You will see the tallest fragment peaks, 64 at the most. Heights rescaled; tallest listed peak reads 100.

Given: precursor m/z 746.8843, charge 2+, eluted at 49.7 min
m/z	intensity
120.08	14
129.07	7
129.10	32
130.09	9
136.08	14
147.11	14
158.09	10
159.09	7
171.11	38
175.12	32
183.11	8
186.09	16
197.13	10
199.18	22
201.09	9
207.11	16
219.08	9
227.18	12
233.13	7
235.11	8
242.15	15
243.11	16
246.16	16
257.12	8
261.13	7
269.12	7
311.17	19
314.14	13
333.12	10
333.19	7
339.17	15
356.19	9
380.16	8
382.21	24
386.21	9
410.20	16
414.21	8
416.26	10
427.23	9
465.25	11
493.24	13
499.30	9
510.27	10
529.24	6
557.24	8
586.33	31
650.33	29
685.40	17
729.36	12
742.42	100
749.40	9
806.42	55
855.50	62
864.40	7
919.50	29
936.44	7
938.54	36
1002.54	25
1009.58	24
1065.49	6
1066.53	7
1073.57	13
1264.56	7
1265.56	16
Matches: {"LGANAM[+15.9949]LGVSM[+15.9949]AVAR": 0.99}
Modified residues: oxidation on M6 and oxidation on M11
Chemical formula: C61H109N19O20S2
Calculated mass: 1491.7538 Da
Cleavages seen: 11 of 14
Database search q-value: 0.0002
Source protein: Enolase (eno, Q73P50)
Residues: 106-120
Organism: Treponema denticola
Precursor neutral mass: 1491.754 Da
What each peak is:
y8-CH4SO 742.42
y9-CH4SO 855.50
y8 806.42
b2 171.11
y1 175.12
y6-CH4SO 586.33
y6 650.33
y9 919.50
y10-CH4SO 1002.54
y7-CH4SO 685.40
internal GAN 243.11
b5-NH3 410.20
y2 246.16
b3 242.15
b4-NH3 339.17
internal GANA 314.14
y11-CH4SO 1073.57
b6-CH4SO 510.27
internal NAM[+15.9949] 333.12
y1-NH3 158.09
y4 416.26
y7 749.40
b5 427.23
b4 356.19
y5-CH4SO 499.30
b6-NH3 557.24
internal ANA 257.12
y10 1066.53

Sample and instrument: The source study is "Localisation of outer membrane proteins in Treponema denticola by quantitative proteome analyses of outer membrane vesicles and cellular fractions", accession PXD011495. Sample: Treponema denticola ATCC 35405. The sample: strain: ATCC 35405. Digestion enzyme: trypsin. Instrument: Q Exactive.